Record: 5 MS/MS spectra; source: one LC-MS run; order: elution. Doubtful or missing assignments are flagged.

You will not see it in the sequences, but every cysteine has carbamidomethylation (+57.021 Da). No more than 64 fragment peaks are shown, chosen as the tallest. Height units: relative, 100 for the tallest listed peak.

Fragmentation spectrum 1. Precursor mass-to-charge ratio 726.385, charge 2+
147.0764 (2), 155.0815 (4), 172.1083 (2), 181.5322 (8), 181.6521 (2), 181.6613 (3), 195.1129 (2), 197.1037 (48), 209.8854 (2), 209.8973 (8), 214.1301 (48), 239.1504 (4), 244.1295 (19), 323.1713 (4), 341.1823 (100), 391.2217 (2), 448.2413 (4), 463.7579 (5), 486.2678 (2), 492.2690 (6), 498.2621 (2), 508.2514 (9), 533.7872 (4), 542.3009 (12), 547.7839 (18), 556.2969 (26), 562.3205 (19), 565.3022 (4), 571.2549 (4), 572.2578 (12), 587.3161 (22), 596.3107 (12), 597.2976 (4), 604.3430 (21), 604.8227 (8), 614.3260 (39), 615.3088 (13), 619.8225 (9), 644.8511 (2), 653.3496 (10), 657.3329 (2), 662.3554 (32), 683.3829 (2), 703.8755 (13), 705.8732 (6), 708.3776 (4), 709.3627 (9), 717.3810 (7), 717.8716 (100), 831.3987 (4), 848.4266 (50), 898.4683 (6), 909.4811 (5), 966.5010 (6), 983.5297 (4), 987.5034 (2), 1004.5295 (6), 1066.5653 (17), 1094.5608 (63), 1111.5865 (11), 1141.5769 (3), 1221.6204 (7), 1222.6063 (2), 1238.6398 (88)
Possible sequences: {"GRPHRPPQGQPPQ": 0.99}
Observed mass: 1450.755 Da
Peak assignments:
147.0764 2 y1
155.0815 4 ?
172.1083 2 ?
181.5322 8 ?
181.6521 2 ?
181.6613 3 ?
195.1129 2 PP internal
197.1037 48 b2-NH3
209.8854 2 ?
209.8973 8 ?
214.1301 48 b2
239.1504 4 ?
244.1295 19 y2
323.1713 4 y3-H2O
341.1823 100 y3
391.2217 2 RPH internal
448.2413 4 b4
463.7579 5 b8++
486.2678 2 ?
492.2690 6 b9++
498.2621 2 ?
508.2514 9 PPQGQ internal
533.7872 4 ?
542.3009 12 ?
547.7839 18 b10-NH3++
556.2969 26 b10++
562.3205 19 ?
565.3022 4 ?
571.2549 4 ?
572.2578 12 ?
587.3161 22 b5-NH3
596.3107 12 b11-NH3++
597.2976 4 ?
604.3430 21 b5
604.8227 8 b11++
614.3260 39 ?
615.3088 13 ?
619.8225 9 y11++
644.8511 2 ?
653.3496 10 b12++
657.3329 2 ?
662.3554 32 ?
683.3829 2 b6-H2O
703.8755 13 ?
705.8732 6 ?
708.3776 4 ?
709.3627 9 ?
717.3810 7 parent-H2O++
717.8716 100 parent-NH3++
831.3987 4 y8-NH3
848.4266 50 y8
898.4683 6 ?
909.4811 5 b8-NH3
966.5010 6 b9-NH3
983.5297 4 b9
987.5034 2 y9-NH3
1004.5295 6 y9
1066.5653 17 ?
1094.5608 63 b10-NH3
1111.5865 11 b10
1141.5769 3 y10
1221.6204 7 y11-NH3
1222.6063 2 ?
1238.6398 88 y11

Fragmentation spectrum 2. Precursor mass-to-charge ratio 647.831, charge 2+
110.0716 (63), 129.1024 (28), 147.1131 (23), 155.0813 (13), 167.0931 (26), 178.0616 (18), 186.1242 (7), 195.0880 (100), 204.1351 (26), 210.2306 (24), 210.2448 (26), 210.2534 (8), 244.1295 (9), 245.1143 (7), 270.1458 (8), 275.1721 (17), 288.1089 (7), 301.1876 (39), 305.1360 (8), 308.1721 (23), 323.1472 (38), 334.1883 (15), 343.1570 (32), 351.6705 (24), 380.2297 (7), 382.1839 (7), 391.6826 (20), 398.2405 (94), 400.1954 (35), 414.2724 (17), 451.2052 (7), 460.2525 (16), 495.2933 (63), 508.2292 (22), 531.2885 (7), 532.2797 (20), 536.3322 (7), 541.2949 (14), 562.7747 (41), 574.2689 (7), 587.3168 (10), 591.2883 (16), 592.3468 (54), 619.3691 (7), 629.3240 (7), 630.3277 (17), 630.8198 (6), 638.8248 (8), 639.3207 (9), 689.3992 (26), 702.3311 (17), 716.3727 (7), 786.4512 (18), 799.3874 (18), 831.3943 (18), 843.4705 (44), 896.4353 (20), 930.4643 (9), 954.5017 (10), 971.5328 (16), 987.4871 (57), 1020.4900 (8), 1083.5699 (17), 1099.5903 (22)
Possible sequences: {"GHQQGPPPPPPGK as its M+1 isotope": 0.90}
Observed mass: 1293.647 Da (M+1 peak)
Peak assignments:
110.0716 63 imm(H)
129.1024 28 y1-H2O
147.1131 23 y1
155.0813 13 GP internal
167.0931 26 a2
178.0616 18 ?
186.1242 7 y2-H2O
195.0880 100 b2
204.1351 26 y2
210.2306 24 ?
210.2448 26 ?
210.2534 8 ?
244.1295 9 ?
245.1143 7 ?
270.1458 8 ?
275.1721 17 ?
288.1089 7 ?
301.1876 39 y3
305.1360 8 b3-H2O
308.1721 23 ?
323.1472 38 b3
334.1883 15 ?
343.1570 32 b7-NH3++
351.6705 24 b7++
380.2297 7 y4-H2O
382.1839 7 ?
391.6826 20 b8-NH3++
398.2405 94 y4
400.1954 35 b8++
414.2724 17 ?
451.2052 7 b4
460.2525 16 ?
495.2933 63 y5
508.2292 22 b5
531.2885 7 ?
532.2797 20 ?
536.3322 7 ?
541.2949 14 ?
562.7747 41 ?
574.2689 7 ?
587.3168 10 ?
591.2883 16 ?
592.3468 54 y6
619.3691 7 ?
629.3240 7 ?
630.3277 17 ?
630.8198 6 ?
638.8248 8 parent-NH3++
639.3207 9 parent-NH3++ isotope
689.3992 26 y7
702.3311 17 b7
716.3727 7 ?
786.4512 18 y8
799.3874 18 b8
831.3943 18 ?
843.4705 44 y9
896.4353 20 b9
930.4643 9 ?
954.5017 10 y10-NH3
971.5328 16 y10
987.4871 57 ?
1020.4900 8 ?
1083.5699 17 ?
1099.5903 22 y11

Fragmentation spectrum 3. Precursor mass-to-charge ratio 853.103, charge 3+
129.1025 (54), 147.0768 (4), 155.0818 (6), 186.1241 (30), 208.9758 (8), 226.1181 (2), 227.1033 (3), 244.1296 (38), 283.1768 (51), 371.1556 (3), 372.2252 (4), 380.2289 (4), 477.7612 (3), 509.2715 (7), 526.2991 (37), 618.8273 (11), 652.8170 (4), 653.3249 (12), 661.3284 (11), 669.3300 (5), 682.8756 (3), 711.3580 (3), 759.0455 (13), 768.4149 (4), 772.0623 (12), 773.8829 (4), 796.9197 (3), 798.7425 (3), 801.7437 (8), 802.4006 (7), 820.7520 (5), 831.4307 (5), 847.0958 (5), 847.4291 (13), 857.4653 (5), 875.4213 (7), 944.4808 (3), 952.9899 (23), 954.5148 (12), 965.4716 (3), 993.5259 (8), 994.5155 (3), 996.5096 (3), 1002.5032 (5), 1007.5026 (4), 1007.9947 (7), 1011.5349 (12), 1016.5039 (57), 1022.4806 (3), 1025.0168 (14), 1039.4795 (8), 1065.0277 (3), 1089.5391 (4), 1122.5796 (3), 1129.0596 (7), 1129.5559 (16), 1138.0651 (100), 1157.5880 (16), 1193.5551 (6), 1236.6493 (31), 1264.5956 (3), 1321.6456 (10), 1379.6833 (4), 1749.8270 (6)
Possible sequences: {"PGKPEGSPSQGGNKPQGPPPHPGKPQ": 0.99}
Observed mass: 2556.287 Da
Peak assignments:
129.1025 54 ?
147.0768 4 y1
155.0818 6 b2
186.1241 30 GK internal
208.9758 8 ?
226.1181 2 y2-H2O
227.1033 3 y2-NH3
244.1296 38 y2
283.1768 51 b3
371.1556 3 PEGS internal
372.2252 4 y3
380.2289 4 b4
477.7612 3 y9++
509.2715 7 b5
526.2991 37 y5
618.8273 11 y12++
652.8170 4 b14-NH3++
653.3249 12 b7
661.3284 11 b14++
669.3300 5 ?
682.8756 3 y13++
711.3580 3 ?
759.0455 13 y23+++
768.4149 4 y15++
772.0623 12 ?
773.8829 4 b16++
796.9197 3 y16++
798.7425 3 ?
801.7437 8 y24+++
802.4006 7 b17++
820.7520 5 y25+++
831.4307 5 ?
847.0958 5 parent-H2O+++
847.4291 13 parent-NH3+++
857.4653 5 y8
875.4213 7 ?
944.4808 3 y19-NH3++
952.9899 23 y19++
954.5148 12 y9
965.4716 3 b10
993.5259 8 ?
994.5155 3 y10-NH3
996.5096 3 y20++
1002.5032 5 ?
1007.5026 4 b21-H2O++
1007.9947 7 b21-NH3++
1011.5349 12 y10
1016.5039 57 b21++
1022.4806 3 ?
1025.0168 14 y21++
1039.4795 8 ?
1065.0277 3 b22++
1089.5391 4 y22++
1122.5796 3 y11-NH3
1129.0596 7 y23-H2O++
1129.5559 16 y23-NH3++
1138.0651 100 y23++
1157.5880 16 b24++
1193.5551 6 b13
1236.6493 31 y12
1264.5956 3 ?
1321.6456 10 b14
1379.6833 4 ?
1749.8270 6 ?

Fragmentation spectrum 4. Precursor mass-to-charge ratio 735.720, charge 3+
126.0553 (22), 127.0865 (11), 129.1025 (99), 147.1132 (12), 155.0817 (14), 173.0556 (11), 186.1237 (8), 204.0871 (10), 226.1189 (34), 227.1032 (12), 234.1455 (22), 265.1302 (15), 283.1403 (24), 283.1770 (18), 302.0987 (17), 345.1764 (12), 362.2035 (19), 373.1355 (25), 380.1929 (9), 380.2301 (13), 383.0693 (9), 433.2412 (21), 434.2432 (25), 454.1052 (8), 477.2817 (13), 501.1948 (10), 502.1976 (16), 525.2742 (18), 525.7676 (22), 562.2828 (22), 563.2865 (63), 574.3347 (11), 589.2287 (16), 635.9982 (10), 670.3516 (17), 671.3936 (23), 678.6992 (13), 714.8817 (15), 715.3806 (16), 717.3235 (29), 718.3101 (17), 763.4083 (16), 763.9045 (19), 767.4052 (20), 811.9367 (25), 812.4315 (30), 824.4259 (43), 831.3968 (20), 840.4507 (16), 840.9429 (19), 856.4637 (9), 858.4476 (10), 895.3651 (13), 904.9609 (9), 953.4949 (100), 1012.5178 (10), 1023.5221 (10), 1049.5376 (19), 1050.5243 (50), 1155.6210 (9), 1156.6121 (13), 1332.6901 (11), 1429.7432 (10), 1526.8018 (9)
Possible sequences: {"GNKPQGPPPPGKPQ[Deamidated]GPPPQGGSK": 0.99}
Observed mass: 2204.138 Da
Peak assignments:
126.0553 22 ?
127.0865 11 ?
129.1025 99 y1-H2O
147.1132 12 y1
155.0817 14 ?
173.0556 11 ?
186.1237 8 ?
204.0871 10 ?
226.1189 34 ?
227.1032 12 ?
234.1455 22 y2
265.1302 15 ?
283.1403 24 b3-NH3
283.1770 18 PGK internal
302.0987 17 ?
345.1764 12 ?
362.2035 19 ?
373.1355 25 ?
380.1929 9 b4-NH3
380.2301 13 PPGK internal
383.0693 9 ?
433.2412 21 ?
434.2432 25 ?
454.1052 8 ?
477.2817 13 PPPGK internal
501.1948 10 ?
502.1976 16 ?
525.2742 18 b5
525.7676 22 y11++
562.2828 22 ?
563.2865 63 ?
574.3347 11 PPPPGK internal
589.2287 16 ?
635.9982 10 y20+++
670.3516 17 y7
671.3936 23 ?
678.6992 13 y21+++
714.8817 15 ?
715.3806 16 y15++
717.3235 29 ?
718.3101 17 ?
763.4083 16 ?
763.9045 19 y16++
767.4052 20 y8
811.9367 25 ?
812.4315 30 y17++
824.4259 43 y9
831.3968 20 ?
840.4507 16 ?
840.9429 19 y18++
856.4637 9 ?
858.4476 10 ?
895.3651 13 ?
904.9609 9 y19++
953.4949 100 y20++
1012.5178 10 ?
1023.5221 10 ?
1049.5376 19 ?
1050.5243 50 y11
1155.6210 9 b12
1156.6121 13 ?
1332.6901 11 y14
1429.7432 10 y15
1526.8018 9 y16

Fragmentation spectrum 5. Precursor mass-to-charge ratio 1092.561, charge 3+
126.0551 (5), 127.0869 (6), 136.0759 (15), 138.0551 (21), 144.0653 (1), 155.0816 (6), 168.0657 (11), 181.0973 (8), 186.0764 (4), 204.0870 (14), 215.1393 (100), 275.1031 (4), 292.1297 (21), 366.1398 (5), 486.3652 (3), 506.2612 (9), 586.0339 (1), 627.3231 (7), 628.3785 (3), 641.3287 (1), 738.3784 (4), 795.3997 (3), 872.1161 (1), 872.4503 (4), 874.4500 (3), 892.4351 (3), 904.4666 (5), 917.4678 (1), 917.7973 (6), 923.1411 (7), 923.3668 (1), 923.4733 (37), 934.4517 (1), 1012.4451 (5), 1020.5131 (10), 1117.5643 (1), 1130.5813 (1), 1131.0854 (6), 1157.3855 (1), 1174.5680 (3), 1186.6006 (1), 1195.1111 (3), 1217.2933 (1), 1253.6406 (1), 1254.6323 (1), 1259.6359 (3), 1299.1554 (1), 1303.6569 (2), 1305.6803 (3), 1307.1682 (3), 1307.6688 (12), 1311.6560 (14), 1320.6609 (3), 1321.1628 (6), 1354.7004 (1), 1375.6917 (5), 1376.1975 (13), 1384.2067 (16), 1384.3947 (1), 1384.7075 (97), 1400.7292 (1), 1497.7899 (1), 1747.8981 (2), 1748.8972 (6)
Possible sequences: {"PGKPQGPPQQGGNRPQGPPPPGKPQ[Deamidated]GPPPQGDK": 0.60, "PGKPQGPPQQGGN[Deamidated]RPQGPPPPGKPQGPPPQGDK": 0.20, "PGKPQGPPQQGGNRPQ[Deamidated]GPPPPGKPQGPPPQGDK": 0.05, "anything else": 0.15}
Observed mass: 3274.661 Da
Peak assignments for the first candidate:
126.0551 5 ?
127.0869 6 a2
136.0759 15 ?
138.0551 21 ?
144.0653 1 ?
155.0816 6 b2
168.0657 11 ?
181.0973 8 ?
186.0764 4 ?
204.0870 14 ?
215.1393 100 ?
275.1031 4 ?
292.1297 21 ?
366.1398 5 ?
486.3652 3 ?
506.2612 9 ?
586.0339 1 ?
627.3231 7 ?
628.3785 3 ?
641.3287 1 y6
738.3784 4 y7
795.3997 3 y8
872.1161 1 ?
872.4503 4 ?
874.4500 3 ?
892.4351 3 ?
904.4666 5 ?
917.4678 1 ?
917.7973 6 ?
923.1411 7 ?
923.3668 1 ?
923.4733 37 ?
934.4517 1 ?
1012.4451 5 ?
1020.5131 10 ?
1117.5643 1 ?
1130.5813 1 ?
1131.0854 6 y23++
1157.3855 1 ?
1174.5680 3 ?
1186.6006 1 y24-NH3++
1195.1111 3 y24++
1217.2933 1 ?
1253.6406 1 ?
1254.6323 1 ?
1259.6359 3 ?
1299.1554 1 y26-NH3++
1303.6569 2 y13
1305.6803 3 ?
1307.1682 3 ?
1307.6688 12 y26++
1311.6560 14 ?
1320.6609 3 ?
1321.1628 6 ?
1354.7004 1 ?
1375.6917 5 y28-H2O++
1376.1975 13 y28-NH3++
1384.2067 16 ?
1384.3947 1 ?
1384.7075 97 y28++
1400.7292 1 y14
1497.7899 1 y15
1747.8981 2 ?
1748.8972 6 ?

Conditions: Species: Homo sapiens. The sample: material: stimulated saliva; extract: LysC and trypsin digest; method: nano-LC C18 reversed phase, Q Exactive HF, top12 DDA HCD. Method used for fragmentation: HCD.